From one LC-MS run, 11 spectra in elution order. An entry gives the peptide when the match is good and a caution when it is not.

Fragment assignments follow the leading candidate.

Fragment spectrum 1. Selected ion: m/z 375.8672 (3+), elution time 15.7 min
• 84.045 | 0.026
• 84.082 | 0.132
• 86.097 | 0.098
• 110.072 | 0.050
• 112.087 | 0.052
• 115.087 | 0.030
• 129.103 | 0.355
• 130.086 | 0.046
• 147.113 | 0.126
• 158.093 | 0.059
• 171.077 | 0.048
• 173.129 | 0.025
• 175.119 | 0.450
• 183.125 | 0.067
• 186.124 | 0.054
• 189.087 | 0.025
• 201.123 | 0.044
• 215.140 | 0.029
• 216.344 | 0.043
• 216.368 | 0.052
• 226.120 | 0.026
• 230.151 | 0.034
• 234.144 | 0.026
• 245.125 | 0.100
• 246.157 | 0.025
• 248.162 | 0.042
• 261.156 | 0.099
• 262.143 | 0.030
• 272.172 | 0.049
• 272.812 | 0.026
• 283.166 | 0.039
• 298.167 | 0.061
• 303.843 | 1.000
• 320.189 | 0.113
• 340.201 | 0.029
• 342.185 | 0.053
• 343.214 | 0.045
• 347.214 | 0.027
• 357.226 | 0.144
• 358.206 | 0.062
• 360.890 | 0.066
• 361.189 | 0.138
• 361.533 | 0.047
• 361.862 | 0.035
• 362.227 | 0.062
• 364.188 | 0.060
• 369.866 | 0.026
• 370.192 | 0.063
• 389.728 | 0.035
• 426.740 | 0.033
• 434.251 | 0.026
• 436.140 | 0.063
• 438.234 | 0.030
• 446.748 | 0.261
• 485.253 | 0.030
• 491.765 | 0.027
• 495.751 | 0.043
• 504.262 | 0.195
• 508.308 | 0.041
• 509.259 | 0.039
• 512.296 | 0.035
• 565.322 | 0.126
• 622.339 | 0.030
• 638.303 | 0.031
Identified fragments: immonium R-NH3 = 112.087, y1-NH3 = 158.093, y1 = 175.119, a2 = 189.087, y2 = 272.172, y7^3+ = 303.843, y5^2+ = 320.189, y8^3+ = 342.185, p-H2O^3+ = 369.866, p-NH3^3+ = 370.192, y6-NH3^2+ = 389.728, y7-NH3^2+ = 446.748, y8-NH3^2+ = 504.262, y5-NH3 = 622.339
Likeliest peptide: TDNRPRNPR, 0.85
Modifications: none
Monoisotopic mass: 1124.5799 Da
Bond coverage: 5 of 8
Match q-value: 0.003
Observed mass: 1124.580 Da

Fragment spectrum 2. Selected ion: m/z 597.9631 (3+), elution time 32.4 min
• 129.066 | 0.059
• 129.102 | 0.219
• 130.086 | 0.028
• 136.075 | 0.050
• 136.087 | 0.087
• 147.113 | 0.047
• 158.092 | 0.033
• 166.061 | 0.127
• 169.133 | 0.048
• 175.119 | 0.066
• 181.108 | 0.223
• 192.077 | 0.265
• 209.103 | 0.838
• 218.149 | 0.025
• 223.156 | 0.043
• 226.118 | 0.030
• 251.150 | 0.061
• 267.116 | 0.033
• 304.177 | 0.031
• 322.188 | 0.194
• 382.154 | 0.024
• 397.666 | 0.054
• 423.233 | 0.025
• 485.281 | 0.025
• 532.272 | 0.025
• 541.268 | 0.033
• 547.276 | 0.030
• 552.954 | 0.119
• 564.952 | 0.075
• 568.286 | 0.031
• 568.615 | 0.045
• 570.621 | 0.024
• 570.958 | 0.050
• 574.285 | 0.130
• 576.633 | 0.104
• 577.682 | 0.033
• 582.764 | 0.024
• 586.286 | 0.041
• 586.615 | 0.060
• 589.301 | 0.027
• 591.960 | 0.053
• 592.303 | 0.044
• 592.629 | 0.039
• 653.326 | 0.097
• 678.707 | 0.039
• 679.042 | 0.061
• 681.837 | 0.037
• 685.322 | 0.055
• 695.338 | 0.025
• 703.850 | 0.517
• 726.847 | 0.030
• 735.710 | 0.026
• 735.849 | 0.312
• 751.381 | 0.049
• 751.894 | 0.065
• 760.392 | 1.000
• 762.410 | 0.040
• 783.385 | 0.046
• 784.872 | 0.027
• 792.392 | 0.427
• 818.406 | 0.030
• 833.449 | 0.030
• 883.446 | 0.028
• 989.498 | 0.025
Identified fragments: immonium Y = 136.075, y1-NH3 = 158.092, y1 = 175.119, a2 = 181.108, b2 = 209.103, b3-H2O = 304.177, b3 = 322.188, b4 = 423.233, y5-CH4SO = 485.281, y14^3+ = 574.285, p-CH4SO^3+ = 576.633, p-H2O^3+ = 591.960, y11-CH4SO^2+ = 653.326, y11^2+ = 685.322, y12-CH4SO^2+ = 703.850, y12-H2O^2+ = 726.847, y12^2+ = 735.849, y13-CH4SO^2+ = 760.392, y13-H2O^2+ = 783.385, y13^2+ = 792.392, y7 = 833.449
Likeliest peptide: AHLTNQYMQRVAGM[+15.9949]R, 0.50 / AHLTNQYM[+15.9949]QRVAGMR, 0.40
The peaks do not settle the modification site.
Observed mass: 1790.867 Da

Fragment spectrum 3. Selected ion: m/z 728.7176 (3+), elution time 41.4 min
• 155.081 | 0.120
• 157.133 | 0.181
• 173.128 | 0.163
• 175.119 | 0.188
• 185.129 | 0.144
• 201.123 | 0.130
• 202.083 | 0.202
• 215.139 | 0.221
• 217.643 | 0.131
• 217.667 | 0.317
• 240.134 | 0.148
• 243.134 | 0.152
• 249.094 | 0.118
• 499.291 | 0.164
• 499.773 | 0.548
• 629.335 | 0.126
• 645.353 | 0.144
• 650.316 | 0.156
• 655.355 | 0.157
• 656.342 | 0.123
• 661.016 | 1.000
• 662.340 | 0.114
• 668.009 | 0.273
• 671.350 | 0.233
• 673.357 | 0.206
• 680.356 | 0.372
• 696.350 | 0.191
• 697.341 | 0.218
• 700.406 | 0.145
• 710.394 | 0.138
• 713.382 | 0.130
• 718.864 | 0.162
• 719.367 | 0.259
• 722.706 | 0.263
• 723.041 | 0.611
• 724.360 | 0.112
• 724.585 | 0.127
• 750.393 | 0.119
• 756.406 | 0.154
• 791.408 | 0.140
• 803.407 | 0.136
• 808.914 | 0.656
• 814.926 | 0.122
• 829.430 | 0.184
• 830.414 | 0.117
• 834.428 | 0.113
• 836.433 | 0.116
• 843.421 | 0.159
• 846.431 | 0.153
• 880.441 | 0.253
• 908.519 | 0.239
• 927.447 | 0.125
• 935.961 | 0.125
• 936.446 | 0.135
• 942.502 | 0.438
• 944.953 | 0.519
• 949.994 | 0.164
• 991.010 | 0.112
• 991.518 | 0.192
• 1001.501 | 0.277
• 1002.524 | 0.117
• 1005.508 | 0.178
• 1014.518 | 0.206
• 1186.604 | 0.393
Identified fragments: y1 = 175.119, y5 = 499.291, b9^2+ = 499.773, y7-H2O = 655.355, y7-NH3 = 656.342, y7 = 673.357, p-H2O^3+ = 722.706, p-NH3^3+ = 723.041, b14^2+ = 756.406, b15-NH3^2+ = 791.408, b16-H2O^2+ = 834.428, b16^2+ = 843.421, y19^2+ = 949.994, y10 = 1002.524, b20^2+ = 1005.508, y20^2+ = 1014.518, y12 = 1186.604
Likeliest peptide: REIGTGRVEPSSLESSPGLGR, 0.90
Modifications: none
Monoisotopic mass: 2183.1295 Da
Bond coverage: 7 of 20
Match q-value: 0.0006
Observed mass: 2183.131 Da

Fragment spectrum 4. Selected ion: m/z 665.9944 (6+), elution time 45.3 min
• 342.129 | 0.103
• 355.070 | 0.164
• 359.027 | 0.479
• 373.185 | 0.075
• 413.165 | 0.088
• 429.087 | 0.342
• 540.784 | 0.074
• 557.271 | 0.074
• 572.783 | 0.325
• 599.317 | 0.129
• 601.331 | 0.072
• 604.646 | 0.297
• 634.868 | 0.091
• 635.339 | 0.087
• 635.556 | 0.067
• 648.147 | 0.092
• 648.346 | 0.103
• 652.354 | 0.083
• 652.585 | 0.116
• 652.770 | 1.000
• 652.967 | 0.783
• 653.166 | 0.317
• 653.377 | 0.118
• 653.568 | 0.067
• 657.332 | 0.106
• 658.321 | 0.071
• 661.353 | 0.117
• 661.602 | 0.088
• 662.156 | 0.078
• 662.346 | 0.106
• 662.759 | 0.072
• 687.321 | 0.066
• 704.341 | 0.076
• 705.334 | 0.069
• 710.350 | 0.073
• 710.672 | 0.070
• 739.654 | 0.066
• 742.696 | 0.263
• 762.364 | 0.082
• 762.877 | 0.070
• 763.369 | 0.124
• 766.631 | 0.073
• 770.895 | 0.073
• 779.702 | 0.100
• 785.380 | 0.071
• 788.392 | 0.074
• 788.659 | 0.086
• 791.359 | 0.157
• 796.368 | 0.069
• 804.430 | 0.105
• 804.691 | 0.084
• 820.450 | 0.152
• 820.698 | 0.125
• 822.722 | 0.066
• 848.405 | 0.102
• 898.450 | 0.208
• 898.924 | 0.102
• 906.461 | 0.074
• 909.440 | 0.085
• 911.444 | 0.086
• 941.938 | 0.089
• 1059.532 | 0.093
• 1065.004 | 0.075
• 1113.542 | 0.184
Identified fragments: y5 = 601.331, y11-NH3^2+ = 652.354, b7-H2O = 704.341, b7-NH3 = 705.334, y19^3+ = 710.350, y20^3+ = 742.696, y13^2+ = 770.895, y21^3+ = 785.380, y24^3+ = 909.440, y16^2+ = 911.444, y19^2+ = 1065.004, y20^2+ = 1113.542
Likeliest peptide: QHGVNVSVNASATPFQQPSGYGSHGYNTGRKYPPPYK, 0.60
Observed mass: 3989.923 Da

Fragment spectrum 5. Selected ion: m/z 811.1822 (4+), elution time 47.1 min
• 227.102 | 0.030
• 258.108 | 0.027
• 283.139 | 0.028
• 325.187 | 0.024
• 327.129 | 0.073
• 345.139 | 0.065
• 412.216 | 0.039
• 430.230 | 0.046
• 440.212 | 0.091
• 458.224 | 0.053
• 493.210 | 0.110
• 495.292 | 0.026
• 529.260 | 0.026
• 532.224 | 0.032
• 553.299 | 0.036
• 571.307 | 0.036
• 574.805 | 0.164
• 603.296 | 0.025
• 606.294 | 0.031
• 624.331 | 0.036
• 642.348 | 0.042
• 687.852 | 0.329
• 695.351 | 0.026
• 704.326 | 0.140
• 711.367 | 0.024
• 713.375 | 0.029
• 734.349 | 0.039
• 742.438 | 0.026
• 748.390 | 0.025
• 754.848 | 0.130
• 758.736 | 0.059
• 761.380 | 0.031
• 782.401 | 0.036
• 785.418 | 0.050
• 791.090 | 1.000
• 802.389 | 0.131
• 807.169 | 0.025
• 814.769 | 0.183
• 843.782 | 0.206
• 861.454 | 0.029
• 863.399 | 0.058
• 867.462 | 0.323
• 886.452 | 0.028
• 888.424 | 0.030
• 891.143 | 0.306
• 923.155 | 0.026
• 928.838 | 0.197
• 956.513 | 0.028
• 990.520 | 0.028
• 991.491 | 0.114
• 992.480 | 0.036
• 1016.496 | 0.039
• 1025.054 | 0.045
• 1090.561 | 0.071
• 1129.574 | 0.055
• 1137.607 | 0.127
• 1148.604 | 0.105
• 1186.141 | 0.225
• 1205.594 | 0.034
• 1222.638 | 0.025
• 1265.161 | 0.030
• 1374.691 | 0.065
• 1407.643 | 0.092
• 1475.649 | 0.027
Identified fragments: b3 = 258.108, internal PGAV = 325.187, b4-H2O = 327.129, b4 = 345.139, a5 = 430.230, b5-H2O = 440.212, b5 = 458.224, b6-H2O = 553.299, b6 = 571.307, b7-H2O = 624.331, b7 = 642.348, b8 = 713.375, y22^3+ = 758.736, b9-H2O = 782.401, y23^3+ = 791.090, y24^3+ = 814.769, y25^3+ = 843.782, y26^3+ = 867.462, y27^3+ = 891.143, y28^3+ = 928.838, y19^2+ = 956.513, y10 = 990.520, y20^2+ = 1025.054, y22^2+ = 1137.607, y23^2+ = 1186.141, y25^2+ = 1265.161
Likeliest peptide: GAESILAASAPPQHQERPGAVAIGSVRGQTTGK, 0.90
Modifications: none
Monoisotopic mass: 3240.6963 Da
Bond coverage: 12 of 32
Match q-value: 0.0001
Observed mass: 3240.700 Da

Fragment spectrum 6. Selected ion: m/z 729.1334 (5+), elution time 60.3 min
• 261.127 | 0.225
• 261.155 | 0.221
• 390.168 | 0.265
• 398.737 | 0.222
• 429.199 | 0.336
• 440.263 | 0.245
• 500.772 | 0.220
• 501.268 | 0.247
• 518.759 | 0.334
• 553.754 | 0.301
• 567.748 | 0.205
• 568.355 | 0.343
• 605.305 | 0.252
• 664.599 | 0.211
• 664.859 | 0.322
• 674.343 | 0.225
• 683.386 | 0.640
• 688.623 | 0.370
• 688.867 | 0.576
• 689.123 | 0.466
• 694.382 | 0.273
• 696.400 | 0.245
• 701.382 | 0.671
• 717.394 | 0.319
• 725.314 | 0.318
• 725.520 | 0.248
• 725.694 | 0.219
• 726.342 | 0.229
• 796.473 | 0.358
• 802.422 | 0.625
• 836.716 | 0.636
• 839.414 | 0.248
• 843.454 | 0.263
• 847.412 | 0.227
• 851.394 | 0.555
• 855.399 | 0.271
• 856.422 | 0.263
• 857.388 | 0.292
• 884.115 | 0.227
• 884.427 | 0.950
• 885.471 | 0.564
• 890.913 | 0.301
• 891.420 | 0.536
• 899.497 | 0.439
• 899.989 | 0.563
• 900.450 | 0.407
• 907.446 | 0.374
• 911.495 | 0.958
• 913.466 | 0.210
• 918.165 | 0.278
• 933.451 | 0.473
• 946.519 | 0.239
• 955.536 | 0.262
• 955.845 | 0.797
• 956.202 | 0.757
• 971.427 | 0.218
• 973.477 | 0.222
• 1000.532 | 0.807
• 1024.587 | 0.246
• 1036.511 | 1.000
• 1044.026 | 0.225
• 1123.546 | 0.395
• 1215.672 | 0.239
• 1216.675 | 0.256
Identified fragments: y7^2+ = 398.737, b7^2+ = 429.199, y4 = 440.263, b9^2+ = 567.748, y5 = 568.355, y16^3+ = 605.305, y12^2+ = 674.343, y6 = 683.386, b12^2+ = 725.314, p-H2O^5+ = 725.520, y7 = 796.473, y22^3+ = 836.716, b7 = 857.388, y16^2+ = 907.446, y8 = 911.495, b8 = 971.427, y9 = 1024.587
Likeliest peptide: SHNKQFDNYGEEFTMHDTIGCYLDIDKGHVK, 0.90
Modifications: none
Monoisotopic mass: 3640.6351 Da
Bond coverage: 12 of 30
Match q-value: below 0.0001
Observed mass: 3640.631 Da

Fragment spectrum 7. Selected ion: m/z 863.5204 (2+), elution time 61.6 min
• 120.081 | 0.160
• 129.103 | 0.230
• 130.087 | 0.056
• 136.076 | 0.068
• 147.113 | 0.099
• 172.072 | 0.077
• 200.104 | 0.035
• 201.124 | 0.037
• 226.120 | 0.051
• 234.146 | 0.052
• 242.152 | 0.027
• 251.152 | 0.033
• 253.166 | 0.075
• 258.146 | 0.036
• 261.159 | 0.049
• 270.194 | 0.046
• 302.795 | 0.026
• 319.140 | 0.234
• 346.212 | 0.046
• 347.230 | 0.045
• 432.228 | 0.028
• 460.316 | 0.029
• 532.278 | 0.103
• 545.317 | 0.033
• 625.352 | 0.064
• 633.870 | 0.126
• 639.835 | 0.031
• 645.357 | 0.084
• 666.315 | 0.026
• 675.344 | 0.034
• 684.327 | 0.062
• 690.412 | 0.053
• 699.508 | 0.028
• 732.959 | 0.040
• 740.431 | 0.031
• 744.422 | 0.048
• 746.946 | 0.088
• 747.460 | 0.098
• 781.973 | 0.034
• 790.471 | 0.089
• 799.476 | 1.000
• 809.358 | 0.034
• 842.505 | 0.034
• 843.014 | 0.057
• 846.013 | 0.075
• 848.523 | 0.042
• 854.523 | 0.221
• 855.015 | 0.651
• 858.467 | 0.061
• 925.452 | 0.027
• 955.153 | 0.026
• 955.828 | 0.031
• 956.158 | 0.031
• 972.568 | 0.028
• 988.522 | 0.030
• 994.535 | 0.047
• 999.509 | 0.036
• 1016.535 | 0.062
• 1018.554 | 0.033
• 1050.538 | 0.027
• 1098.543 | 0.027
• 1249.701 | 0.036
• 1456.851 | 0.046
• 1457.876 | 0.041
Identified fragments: y1-H2O = 129.103, y1-NH3 = 130.087, y1 = 147.113, y2 = 234.146, b2-NH3 = 253.166, internal GSL = 258.146, b2 = 270.194, y3 = 347.230, y4 = 460.316, b12-NH3^2+ = 625.352, b12^2+ = 633.870, b13^2+ = 690.412, b14^2+ = 746.946, b15^2+ = 790.471, p-H2O^2+ = 854.523, p-NH3^2+ = 855.015, y9 = 972.568, b12-NH3 = 1249.701, y14 = 1456.851
Likeliest peptide: IRGSLARAALQELLSK, 0.90
Modifications: none
Monoisotopic mass: 1725.0261 Da
Bond coverage: 6 of 15
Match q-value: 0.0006
Observed mass: 1725.026 Da

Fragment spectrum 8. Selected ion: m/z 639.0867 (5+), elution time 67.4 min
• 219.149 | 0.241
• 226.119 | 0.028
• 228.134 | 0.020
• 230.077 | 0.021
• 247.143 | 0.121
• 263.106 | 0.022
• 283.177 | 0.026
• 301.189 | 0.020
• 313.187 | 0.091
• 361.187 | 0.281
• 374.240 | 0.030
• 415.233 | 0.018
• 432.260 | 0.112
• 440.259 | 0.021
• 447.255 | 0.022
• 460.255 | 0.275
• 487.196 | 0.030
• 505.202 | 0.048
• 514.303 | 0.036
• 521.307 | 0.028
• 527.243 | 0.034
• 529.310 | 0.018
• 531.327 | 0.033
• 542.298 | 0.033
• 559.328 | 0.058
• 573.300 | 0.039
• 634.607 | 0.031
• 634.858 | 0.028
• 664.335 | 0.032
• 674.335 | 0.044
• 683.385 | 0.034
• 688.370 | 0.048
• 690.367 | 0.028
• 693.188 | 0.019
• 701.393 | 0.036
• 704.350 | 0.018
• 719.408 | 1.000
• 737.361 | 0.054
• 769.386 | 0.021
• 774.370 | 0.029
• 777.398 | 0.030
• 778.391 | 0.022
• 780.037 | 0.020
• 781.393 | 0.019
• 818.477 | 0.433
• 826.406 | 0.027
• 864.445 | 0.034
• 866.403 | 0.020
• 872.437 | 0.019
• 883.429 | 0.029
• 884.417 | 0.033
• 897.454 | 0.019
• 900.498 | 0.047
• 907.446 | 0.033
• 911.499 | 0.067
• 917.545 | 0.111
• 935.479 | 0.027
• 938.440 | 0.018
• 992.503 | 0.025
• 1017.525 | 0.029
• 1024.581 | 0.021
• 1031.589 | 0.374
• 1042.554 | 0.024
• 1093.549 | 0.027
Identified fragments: y4 = 440.259, b4-H2O = 487.196, b4 = 505.202, y12^2+ = 674.335, y6 = 683.385, y20^3+ = 780.037, y14^2+ = 781.393, y16^2+ = 907.446, y8 = 911.499, y9 = 1024.581
Likeliest peptide: QFDNYGEEFTM[+15.9949]HDTIGCYLDIDKGHVK, 0.90
Modifications: oxidation on M11
Monoisotopic mass: 3190.4012 Da
Bond coverage: 9 of 26
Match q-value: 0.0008
Observed mass: 3190.397 Da

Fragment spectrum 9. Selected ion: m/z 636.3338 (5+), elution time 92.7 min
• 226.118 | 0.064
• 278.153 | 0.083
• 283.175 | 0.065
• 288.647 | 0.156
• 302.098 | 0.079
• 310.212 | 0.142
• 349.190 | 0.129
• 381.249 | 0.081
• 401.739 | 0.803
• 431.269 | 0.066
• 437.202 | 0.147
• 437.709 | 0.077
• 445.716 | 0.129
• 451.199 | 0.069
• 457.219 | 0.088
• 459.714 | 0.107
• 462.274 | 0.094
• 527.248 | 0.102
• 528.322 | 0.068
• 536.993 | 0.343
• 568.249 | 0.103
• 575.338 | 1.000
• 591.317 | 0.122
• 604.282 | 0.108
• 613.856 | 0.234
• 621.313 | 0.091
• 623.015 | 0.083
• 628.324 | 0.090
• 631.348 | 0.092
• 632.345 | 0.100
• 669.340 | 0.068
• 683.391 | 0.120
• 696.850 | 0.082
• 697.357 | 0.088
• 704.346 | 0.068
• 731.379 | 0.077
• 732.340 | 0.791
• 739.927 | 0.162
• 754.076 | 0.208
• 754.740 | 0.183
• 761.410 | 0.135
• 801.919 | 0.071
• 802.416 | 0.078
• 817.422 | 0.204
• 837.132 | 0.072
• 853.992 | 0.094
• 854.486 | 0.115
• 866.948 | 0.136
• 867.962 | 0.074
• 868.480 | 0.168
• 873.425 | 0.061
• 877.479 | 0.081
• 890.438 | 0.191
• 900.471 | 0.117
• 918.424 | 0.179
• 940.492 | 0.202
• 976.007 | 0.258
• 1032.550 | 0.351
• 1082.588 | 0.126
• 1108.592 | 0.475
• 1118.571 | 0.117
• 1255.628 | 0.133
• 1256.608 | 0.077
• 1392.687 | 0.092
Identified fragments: y2 = 278.153, internal PVL = 310.212, y3 = 349.190, internal PVLA = 381.249, b7-NH3^2+ = 451.199, b4 = 457.219, b7^2+ = 459.714, y4 = 462.274, y5 = 591.317, b5 = 604.282, y11^2+ = 628.324, y12^2+ = 696.850, y12^2+ isotope = 697.357, a6 = 704.346, b6 = 732.340, y20^3+ = 754.076, y14^2+ = 817.422, y15^2+ = 866.948, b7 = 918.424, y16^2+ = 940.492, y17^2+ = 976.007, y18^2+ = 1032.550, y10 = 1118.571, y11 = 1255.628, y12 = 1392.687
Likeliest peptide: GERNFQWPVLAFVIQHHDLEGLEIAMK, 0.99
Modifications: none
Monoisotopic mass: 3176.6230 Da
Bond coverage: 16 of 26
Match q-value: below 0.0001
Observed mass: 3176.633 Da

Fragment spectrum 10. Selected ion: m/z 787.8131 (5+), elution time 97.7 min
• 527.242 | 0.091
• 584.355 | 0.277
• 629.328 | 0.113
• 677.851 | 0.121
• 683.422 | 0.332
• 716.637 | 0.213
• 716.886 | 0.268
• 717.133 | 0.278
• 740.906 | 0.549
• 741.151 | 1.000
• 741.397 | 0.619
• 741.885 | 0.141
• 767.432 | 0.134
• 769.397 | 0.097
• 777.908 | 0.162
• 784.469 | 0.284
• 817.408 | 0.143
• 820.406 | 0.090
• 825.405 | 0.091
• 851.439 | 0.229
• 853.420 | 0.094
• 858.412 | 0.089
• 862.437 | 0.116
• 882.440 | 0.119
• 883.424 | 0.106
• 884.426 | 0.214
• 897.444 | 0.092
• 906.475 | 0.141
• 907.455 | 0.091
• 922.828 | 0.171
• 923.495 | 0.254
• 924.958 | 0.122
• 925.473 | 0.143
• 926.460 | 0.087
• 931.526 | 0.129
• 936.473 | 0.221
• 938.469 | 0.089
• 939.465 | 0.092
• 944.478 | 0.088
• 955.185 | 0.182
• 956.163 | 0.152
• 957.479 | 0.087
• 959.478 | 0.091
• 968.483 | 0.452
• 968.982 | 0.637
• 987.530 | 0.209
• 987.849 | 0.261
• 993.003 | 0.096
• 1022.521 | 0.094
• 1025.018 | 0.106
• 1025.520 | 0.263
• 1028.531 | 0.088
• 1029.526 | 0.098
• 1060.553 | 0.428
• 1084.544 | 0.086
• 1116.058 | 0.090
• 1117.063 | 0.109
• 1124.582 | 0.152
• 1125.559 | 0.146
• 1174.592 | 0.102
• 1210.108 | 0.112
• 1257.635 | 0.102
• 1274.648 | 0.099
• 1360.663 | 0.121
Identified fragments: b6 = 584.355, b12-H2O^2+ = 629.328, b7 = 683.422, y6 = 767.432, y13-NH3^2+ = 769.397, y13^2+ = 777.908, b8 = 784.469, y14^2+ = 851.439, y15^2+ = 924.958, b9 = 931.526, y16-H2O^2+ = 959.478, y16^2+ = 968.483, y16^2+ isotope = 968.982, y17^2+ = 1025.018, y8 = 1029.526, y18^2+ = 1060.553, y19-NH3^2+ = 1116.058, y19^2+ = 1124.582, y31^3+ = 1174.592, b12-H2O = 1257.635
Likeliest peptide: SRGIGIVTFEQSIEAVQAISM[+15.9949]FNGQLLFDRPMHVK, 0.90
Modifications: oxidation on M21
Monoisotopic mass: 3934.0233 Da
Bond coverage: 14 of 34
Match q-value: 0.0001
Observed mass: 3934.029 Da

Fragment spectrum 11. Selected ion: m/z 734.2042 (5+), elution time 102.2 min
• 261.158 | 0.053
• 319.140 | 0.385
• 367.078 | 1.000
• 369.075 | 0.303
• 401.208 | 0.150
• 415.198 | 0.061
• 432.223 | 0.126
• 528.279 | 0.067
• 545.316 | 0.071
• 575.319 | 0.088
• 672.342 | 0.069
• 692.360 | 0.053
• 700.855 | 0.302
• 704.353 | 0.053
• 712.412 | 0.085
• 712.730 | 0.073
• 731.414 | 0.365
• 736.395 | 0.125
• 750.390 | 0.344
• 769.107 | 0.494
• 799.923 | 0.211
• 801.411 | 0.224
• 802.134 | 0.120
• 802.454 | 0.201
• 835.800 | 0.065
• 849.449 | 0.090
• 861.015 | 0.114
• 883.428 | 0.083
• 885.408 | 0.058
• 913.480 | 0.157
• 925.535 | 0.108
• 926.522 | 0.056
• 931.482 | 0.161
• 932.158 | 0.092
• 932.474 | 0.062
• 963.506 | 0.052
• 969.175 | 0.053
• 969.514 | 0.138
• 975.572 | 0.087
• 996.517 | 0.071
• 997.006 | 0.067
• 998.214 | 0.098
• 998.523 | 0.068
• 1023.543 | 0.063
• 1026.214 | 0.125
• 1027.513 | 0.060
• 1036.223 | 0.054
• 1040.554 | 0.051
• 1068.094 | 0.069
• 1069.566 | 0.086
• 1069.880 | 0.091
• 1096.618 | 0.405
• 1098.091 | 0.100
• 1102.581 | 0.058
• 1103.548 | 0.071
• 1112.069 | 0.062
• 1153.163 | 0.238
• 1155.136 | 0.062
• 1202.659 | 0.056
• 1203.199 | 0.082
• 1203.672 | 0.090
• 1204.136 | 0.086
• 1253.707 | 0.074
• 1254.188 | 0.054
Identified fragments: b3 = 319.140, b4-NH3 = 415.198, b4 = 432.223, b5-NH3 = 528.279, b5 = 545.316, y18^3+ = 712.412, y19^3+ = 731.414, y20^3+ = 769.107, y21^3+ = 802.134, y22^3+ = 835.800, y14^2+ = 861.015, y15^2+ = 925.535, y18^2+ = 1068.094, b29^3+ = 1069.880, y19^2+ = 1096.618, y20^2+ = 1153.163
Likeliest peptide: NGFLLLSDSNTTVLGGEVEHLIDKWALQRSLLK, 0.90
Modifications: none
Monoisotopic mass: 3665.9781 Da
Bond coverage: 11 of 32
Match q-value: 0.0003
Observed mass: 3665.985 Da

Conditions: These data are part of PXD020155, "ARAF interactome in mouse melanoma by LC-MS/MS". The sample was obtained from Mus musculus. Experimental condition: strain: NRAS-mutated mouse melanoma cells; material: cultured melanoma cells; medium: HAM F-12 with 10% fetal bovine serum; extract: anti-ARAF immunoprecipitation, on-bead tryptic digest. Protease for the digest: trypsin. Which instrument and fragmentation? Q Exactive HF-X and HCD.